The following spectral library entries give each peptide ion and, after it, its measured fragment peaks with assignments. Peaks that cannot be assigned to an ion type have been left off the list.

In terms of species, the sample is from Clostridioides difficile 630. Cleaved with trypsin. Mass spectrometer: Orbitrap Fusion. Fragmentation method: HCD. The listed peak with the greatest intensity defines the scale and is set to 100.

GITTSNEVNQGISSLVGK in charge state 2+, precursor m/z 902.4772
147.113 20 y1
171.113 39 b2
204.134 100 y2
303.202 53 y3
355.199 21 b4-H2O
590.352 77 y6
760.454 50 y8
1002.552 80 y10
1101.612 30 y11
1431.737 31 y14
Reliability: high, 99%

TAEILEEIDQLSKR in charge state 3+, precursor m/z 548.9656
145.097 100 a2
173.092 73 b2
175.119 20 y1
199.181 21 internal IL-CO
201.087 18 internal AE
215.139 60 internal EI-CO
225.123 7 internal EI-H2O
227.176 14 internal IL
243.134 46 internal EI
259.093 17 internal EE
302.137 29 b3
338.206 10 internal EIL-H2O
356.217 8 internal EIL
372.176 20 internal LEE
390.246 21 y3
430.254 9 y7^2
485.771 8 y8-H2O^2
494.773 11 y8^2
503.330 21 y4
550.788 15 y9-NH3^2
559.297 14 y9^2
615.839 31 y10^2
631.389 44 y5
672.383 13 y11^2
729.390 9 y6-NH3
736.903 13 y12^2
746.417 62 y6
859.499 46 y7
988.542 50 y8
1117.592 47 y9
1230.669 20 y10
Reliability: high, 99%

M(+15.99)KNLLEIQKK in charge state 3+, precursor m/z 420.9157
147.113 38 y1
212.139 27 b2-CH4SO
242.150 35 internal IQ
243.134 19 b4-H2O^2
257.161 27 internal QK
257.197 18 y2-H2O
275.207 75 y2
276.137 47 b2
314.195 16 y5-H2O^2
326.183 24 b3-CH4SO
385.256 45 y3-H2O
386.238 52 y3-NH3
390.180 75 b3
403.266 35 y3
439.265 22 b4-CH4SO
475.268 24 a4
486.240 17 b4-NH3
503.265 100 b4
516.348 55 y4
627.384 33 y5-H2O
645.395 87 y5
758.482 17 y6
Reliability: high, 99%